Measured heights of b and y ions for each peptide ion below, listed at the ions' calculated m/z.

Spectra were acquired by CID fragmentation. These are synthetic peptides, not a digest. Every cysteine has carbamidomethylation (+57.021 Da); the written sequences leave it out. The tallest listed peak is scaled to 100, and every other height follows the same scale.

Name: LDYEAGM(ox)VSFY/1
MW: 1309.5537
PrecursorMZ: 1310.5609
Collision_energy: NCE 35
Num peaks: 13
515.250 1 y4
521.224 3 b4
592.261 3 b5
649.283 4 b6
662.285 3 y5
719.307 10 y6
790.344 13 y7
796.318 26 b7
895.387 87 b8
919.387 9 y8
982.419 39 b9
1082.450 12 y9
1129.487 100 b10

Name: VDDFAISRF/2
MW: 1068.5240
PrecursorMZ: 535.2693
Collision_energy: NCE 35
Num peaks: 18
166.086 16 y1
215.103 11 b2
322.187 19 y2
330.130 20 b3
409.219 95 y3
428.222 3 y7++
452.730 100 b8++
477.198 23 b4
485.735 2 y8++
522.303 75 y4
548.235 33 b5
593.341 77 y5
661.319 45 b6
740.409 23 y6
748.351 7 b7
855.436 42 y7
904.452 75 b8
970.463 7 y8

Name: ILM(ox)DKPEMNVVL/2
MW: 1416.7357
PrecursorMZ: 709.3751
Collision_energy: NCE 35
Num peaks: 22
227.175 1 b2
231.170 5 y2
357.696 1 b6++
374.211 2 b3
444.282 1 y4
465.260 3 y8++
489.238 4 b4
544.759 12 b9++
594.294 99 b10++
596.291 4 y10++
617.333 16 b5
643.828 100 b11++
652.833 5 y11++
801.417 5 y7
843.428 2 b7
929.512 2 y8
974.469 5 b8
1044.539 3 y9
1088.511 3 b9
1187.580 28 b10
1191.575 3 y10
1286.648 1 b11